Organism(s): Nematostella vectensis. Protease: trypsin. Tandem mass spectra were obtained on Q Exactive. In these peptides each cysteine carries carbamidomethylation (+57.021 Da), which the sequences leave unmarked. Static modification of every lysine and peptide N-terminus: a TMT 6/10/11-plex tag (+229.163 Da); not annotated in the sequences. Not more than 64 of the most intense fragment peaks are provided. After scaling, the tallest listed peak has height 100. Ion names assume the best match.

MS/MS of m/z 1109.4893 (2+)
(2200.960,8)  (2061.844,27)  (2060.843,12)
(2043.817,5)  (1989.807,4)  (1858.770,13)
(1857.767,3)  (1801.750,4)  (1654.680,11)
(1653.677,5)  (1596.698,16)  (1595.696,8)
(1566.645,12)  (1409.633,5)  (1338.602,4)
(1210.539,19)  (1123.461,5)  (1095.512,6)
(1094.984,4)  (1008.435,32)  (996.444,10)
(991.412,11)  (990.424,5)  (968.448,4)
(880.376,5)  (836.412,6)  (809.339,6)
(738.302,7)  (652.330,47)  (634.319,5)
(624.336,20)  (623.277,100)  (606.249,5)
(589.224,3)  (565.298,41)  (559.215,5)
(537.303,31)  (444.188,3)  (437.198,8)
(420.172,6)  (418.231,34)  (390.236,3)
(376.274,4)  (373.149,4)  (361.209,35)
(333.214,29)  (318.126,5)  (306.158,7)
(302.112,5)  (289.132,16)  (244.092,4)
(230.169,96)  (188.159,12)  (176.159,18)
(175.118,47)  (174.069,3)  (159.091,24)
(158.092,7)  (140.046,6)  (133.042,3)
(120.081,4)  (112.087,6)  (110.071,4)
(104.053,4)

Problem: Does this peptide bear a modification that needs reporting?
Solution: Modifications to report: none.

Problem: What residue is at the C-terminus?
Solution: Arginine, i.e. R.

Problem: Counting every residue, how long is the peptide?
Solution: The peptide has 17 residues.

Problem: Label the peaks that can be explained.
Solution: 623.277 = y4; 230.169 = tag ion; 652.330 = b4; 175.118 = y1; 565.298 = b3; 361.209 = b1; 418.231 = b2; 1008.435 = y8; 537.303 = a3; 333.214 = a1; 159.091 = imm(W); 624.336 = a4; 1210.539 = b9; 289.132 = y2-NH3; 1566.645 = y13; 991.412 = y8-NH3; 996.444 = b7; 1595.696 = b13; 437.198 = y3; 306.158 = y2; 158.092 = y1-NH3; 738.302 = y5; 836.412 = b6; 1095.512 = b8; 420.172 = y3-NH3; 809.339 = y6; 112.087 = imm(R-NH3); 302.112 = internal DW; 880.376 = y7; 1123.461 = y9; 606.249 = y4-NH3; 1409.633 = b11; 559.215 = internal PSCVD; 990.424 = y8-H2O; 318.126 = internal WM; 634.319 = b4-H2O; 1653.677 = y14; 968.448 = a7; 120.081 = imm(F); 104.053 = imm(M); 373.149 = internal ADW; 244.092 = internal DQ; 1338.602 = b10; 444.188 = internal PSCV; 133.042 = imm(C(cam)); 1857.767 = y16; 390.236 = a2

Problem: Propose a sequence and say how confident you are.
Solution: MGFSPSCVDQAADWMMR
Certainty: 0.99

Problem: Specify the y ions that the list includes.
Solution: y1, y2, y3, y4, y5, y6, y7, y8, y9, y13, y14 and y16.

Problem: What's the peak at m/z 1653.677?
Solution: Ion: y14. m/z: 1653.677. Corresponds to the last 14 residues (SPSCVDQAADWMMR), charge 1+.

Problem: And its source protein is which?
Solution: Succinate--CoA ligase [ADP-forming] subunit beta, mitochondrial (NEMVEDRAFT_v1g208385, A7S8F2), residues 199 to 215.